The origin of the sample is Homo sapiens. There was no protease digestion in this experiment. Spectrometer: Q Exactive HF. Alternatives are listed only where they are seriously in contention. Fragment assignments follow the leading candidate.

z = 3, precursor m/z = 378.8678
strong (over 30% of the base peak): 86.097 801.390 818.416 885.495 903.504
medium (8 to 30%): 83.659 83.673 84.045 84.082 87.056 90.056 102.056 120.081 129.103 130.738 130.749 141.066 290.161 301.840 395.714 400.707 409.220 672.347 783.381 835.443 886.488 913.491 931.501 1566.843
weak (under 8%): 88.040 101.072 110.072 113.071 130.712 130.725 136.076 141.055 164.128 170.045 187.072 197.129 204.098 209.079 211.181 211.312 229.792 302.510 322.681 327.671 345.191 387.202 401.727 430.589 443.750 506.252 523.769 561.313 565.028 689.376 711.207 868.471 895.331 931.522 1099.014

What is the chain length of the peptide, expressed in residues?
9 residues long.

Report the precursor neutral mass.
The neutral mass is 1133.582 Da, from (m/z − 1.00728) × 3.

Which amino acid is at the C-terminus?
Alanine, written A.

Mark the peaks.
90.056 [y1]; 204.098 [y2]; 561.313 [b4]; 689.376 [b5]; 345.191 [b5 2+]; 818.416 [b6]; 931.501 [b7]; 187.072 [y2-NH3]; 672.347 [b5-NH3]; 801.390 [b6-NH3]; 400.707 [b6-H2O 2+]; 913.491 [b7-H2O]; 903.504 [a7]; 84.045 [immonium E-H2O]; 84.082 [immonium K-NH3]; 86.097 [immonium L/I]; 87.056 [immonium N]; 101.072 [immonium Q]; 102.056 [immonium E]; 120.081 [immonium F]

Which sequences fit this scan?
KRFEQEINA 0.99

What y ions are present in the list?
y1 and y2.

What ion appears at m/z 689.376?
m/z 689.376 = b5; the first 5 residues (KRFEQ), charge 1+.

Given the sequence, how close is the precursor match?
The calculated m/z equals 378.8683; accordingly, the error equals -1.2 ppm.